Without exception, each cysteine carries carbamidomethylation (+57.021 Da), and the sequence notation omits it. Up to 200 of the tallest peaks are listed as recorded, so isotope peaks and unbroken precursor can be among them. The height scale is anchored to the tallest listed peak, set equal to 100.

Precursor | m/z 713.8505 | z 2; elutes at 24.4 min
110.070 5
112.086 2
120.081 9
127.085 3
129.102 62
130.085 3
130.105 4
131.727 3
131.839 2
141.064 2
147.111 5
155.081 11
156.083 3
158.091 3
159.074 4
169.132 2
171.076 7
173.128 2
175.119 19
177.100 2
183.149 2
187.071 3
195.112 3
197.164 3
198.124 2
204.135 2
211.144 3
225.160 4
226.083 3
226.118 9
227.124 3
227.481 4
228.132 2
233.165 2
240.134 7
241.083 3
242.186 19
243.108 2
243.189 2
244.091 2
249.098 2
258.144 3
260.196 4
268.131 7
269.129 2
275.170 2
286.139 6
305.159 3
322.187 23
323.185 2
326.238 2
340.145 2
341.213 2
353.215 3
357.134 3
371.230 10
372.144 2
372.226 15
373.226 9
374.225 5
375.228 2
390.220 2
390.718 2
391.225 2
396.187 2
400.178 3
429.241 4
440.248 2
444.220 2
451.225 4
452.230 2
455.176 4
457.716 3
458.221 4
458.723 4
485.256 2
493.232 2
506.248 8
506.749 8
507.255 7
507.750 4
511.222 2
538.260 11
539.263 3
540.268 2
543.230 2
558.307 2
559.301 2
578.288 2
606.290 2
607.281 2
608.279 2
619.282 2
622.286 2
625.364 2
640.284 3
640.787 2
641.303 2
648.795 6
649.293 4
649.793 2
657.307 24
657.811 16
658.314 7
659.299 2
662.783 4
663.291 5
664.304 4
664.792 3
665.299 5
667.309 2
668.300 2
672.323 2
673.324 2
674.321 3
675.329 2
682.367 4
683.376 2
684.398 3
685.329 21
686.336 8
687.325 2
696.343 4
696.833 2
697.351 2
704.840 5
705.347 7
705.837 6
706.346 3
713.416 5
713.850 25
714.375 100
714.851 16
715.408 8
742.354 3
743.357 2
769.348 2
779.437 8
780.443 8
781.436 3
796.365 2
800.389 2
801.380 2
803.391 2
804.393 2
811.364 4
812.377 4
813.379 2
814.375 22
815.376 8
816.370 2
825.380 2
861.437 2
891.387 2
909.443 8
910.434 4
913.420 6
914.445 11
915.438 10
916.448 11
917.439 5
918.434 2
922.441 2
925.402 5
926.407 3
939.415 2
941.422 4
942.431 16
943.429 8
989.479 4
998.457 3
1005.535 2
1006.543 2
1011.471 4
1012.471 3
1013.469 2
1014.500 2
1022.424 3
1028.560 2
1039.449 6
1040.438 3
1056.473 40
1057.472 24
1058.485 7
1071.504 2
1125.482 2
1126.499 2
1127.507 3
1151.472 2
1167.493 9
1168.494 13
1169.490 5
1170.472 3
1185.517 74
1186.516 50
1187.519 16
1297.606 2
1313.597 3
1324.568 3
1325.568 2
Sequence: LKENQEFSEFR (prob. 99%)
PTMs: none | Explained intensity: 45% | Backbone bonds with an ion: 10 of 10 | From protein: Glioblastoma amplified sequence (NIPSNAP2, Q3SWX4) | Residues: 144-154
Ions assigned: imm(R-NH3) = 112.086; imm(F) = 120.081; y1-NH3 = 158.091; y1 = 175.119; b2-NH3 = 225.160; int. EN-H2O = 226.083; int. KE-H2O = 240.134; b2 = 242.186; int. NQ = 243.108; b2 iso1 = 243.189; int. EN = 244.091; int. KE = 258.144; y2-NH3 = 305.159; y2 = 322.187; b3-H2O = 353.215; b3 = 371.230; y3 = 451.225; y3 iso1 = 452.230; int. FSEF = 511.222; y4 = 538.260; y4 iso1 = 539.263; y4 iso2 = 540.268; y10-NH3^2+ = 648.795; y10-NH3^2+ iso1 = 649.293; y10-NH3^2+ iso2 = 649.793; y10^2+ = 657.307; y10^2+ iso1 = 657.811; y10^2+ iso2 = 658.314; y5-NH3 = 668.300; y5 = 685.329; y5 iso1 = 686.336; p-H2O^2+ = 704.840; p-H2O^2+ iso1 = 705.347; p^2+ = 713.850; y6-H2O = 796.365; y6 = 814.375; y6 iso1 = 815.376; y7-NH3 = 925.402; y7-NH3 iso1 = 926.407; y7 = 942.431; y7 iso1 = 943.429; y8-NH3 = 1039.449; y8 = 1056.473; y8 iso1 = 1057.472; y9-H2O = 1167.493; y9-NH3 = 1168.494; y9-NH3 iso1 = 1169.490; y9 = 1185.517; y9 iso1 = 1186.516; y9 iso2 = 1187.519; y10 = 1313.597

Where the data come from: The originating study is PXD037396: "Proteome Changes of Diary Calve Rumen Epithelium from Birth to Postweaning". Origin (species): Bos taurus. Conditions of this sample: strain: Holstein; material: rumen epithelium. The sample was digested using trypsin. Fragmentation was carried out by HCD, with Q Exactive HF as the instrument.